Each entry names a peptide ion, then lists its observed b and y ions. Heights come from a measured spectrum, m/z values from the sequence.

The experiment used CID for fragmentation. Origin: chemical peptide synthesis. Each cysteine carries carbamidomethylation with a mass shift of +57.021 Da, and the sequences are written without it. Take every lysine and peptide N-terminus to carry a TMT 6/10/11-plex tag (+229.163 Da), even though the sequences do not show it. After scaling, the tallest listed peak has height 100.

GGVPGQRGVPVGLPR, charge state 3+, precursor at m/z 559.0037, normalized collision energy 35
175.119: 3 = y_1
272.172: 6 = y_2
319.703: 7 = y_6^2
344.213: 3 = b_2
385.256: 2 = y_3
397.748: 2 = y_8^2
441.261: 22 = b_7^2
442.277: 21 = y_4
443.282: 39 = b_3
469.772: 8 = b_8^2
475.798: 3 = y_9^2
519.306: 15 = b_9^2
539.828: 5 = y_10^2
540.334: 10 = b_4
541.346: 9 = y_5
567.833: 2 = b_10^2
568.338: 3 = y_11^2
597.356: 4 = b_5
616.865: 11 = y_12^2
617.367: 11 = b_11^2
638.398: 50 = y_6
645.878: 53 = b_12^2
666.399: 3 = y_13^2
694.910: 5 = y_14^2
702.420: 100 = b_13^2
725.414: 7 = b_6
737.467: 5 = y_7
750.946: 12 = b_14^2
794.488: 20 = y_8

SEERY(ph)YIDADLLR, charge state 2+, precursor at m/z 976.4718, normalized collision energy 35
288.203: 2 = y_2
317.202: 1 = b_1
401.287: 45 = y_3
446.245: 11 = b_2
489.766: 2 = y_8^2
516.314: 6 = y_4
569.244: 16 = b_6^2
575.287: 7 = b_3
587.351: 98 = y_5
625.786: 3 = b_7^2
683.300: 6 = b_8^2
689.332: 5 = y_10^2
702.378: 10 = y_6
718.818: 4 = b_9^2
731.389: 7 = b_4
753.853: 2 = y_11^2
776.332: 13 = b_10^2
815.462: 7 = y_7
818.374: 5 = y_12^2
832.874: 9 = b_11^2
889.416: 14 = b_12^2
978.525: 1 = y_8
1137.482: 5 = b_6
1221.555: 5 = y_9
1250.566: 5 = b_7
1365.593: 100 = b_8
1377.656: 4 = y_10
1436.630: 3 = b_9
1506.699: 3 = y_11
1551.657: 32 = b_10
1664.741: 4 = b_11
1777.825: 10 = b_12

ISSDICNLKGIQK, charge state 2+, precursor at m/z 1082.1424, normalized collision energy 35
343.254: 11 = b_1
376.276: 23 = y_1
430.286: 7 = b_2
504.334: 28 = y_2
517.318: 5 = b_3
572.895: 7 = y_6^2
617.418: 7 = y_3
629.916: 3 = y_7^2
632.345: 81 = b_4
674.440: 51 = y_4
709.931: 10 = y_8^2
745.429: 28 = b_5
766.473: 100 = y_9^2
773.937: 11 = b_10^2
823.987: 3 = y_10^2
830.479: 18 = b_11^2
867.503: 4 = y_11^2
894.508: 34 = b_12^2
905.460: 12 = b_6
911.019: 43 = y_12^2
1019.503: 28 = b_7
1031.698: 40 = y_5
1132.587: 24 = b_8
1144.782: 13 = y_6
1258.825: 16 = y_7
1418.855: 26 = y_8
1489.845: 19 = b_9
1531.939: 47 = y_9
1546.866: 11 = b_10
1646.966: 7 = y_10
1659.950: 18 = b_11
1733.998: 4 = y_11
1788.009: 11 = b_12
1821.030: 17 = y_12

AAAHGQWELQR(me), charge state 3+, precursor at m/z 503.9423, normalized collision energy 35
159.100: 1 = y_2^2
189.135: 8 = y_1
290.674: 52 = b_4^2
301.207: 2 = b_1
317.193: 9 = y_2
319.185: 37 = b_5^2
372.244: 12 = b_2
373.203: 8 = y_5^2
383.214: 100 = b_6^2
430.277: 32 = y_3
437.233: 1 = y_6^2
443.282: 80 = b_3
465.743: 9 = y_7^2
476.254: 25 = b_7^2
534.273: 7 = y_8^2
540.775: 26 = b_8^2
559.320: 46 = y_4
569.791: 1 = y_9^2
580.340: 37 = b_4
597.317: 16 = b_9^2
605.310: 1 = y_10^2
637.362: 16 = b_5
661.346: 14 = b_10^2
745.399: 78 = y_5
765.421: 6 = b_6
873.458: 11 = y_6
930.479: 33 = y_7

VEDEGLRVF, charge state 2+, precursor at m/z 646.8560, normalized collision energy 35
265.155: 1 = y_2
329.239: 6 = b_1
421.256: 2 = y_3
458.281: 10 = b_2
482.740: 2 = y_8^2
514.782: 44 = b_7^2
534.340: 2 = y_4
564.317: 22 = b_8^2
573.308: 100 = b_3
591.361: 22 = y_5
702.351: 23 = b_4
720.404: 56 = y_6
759.372: 9 = b_5
835.431: 7 = y_7
872.456: 10 = b_6
964.473: 8 = y_8

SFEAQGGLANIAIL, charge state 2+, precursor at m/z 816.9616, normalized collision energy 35
593.313: 17 = b_3
614.387: 17 = y_6
664.350: 17 = b_4
784.493: 50 = y_8
792.409: 50 = b_5
841.514: 17 = y_9
906.452: 17 = b_7
1019.536: 83 = b_8
1090.573: 100 = b_9
1204.616: 33 = b_10
1317.700: 50 = b_11
1388.737: 50 = b_12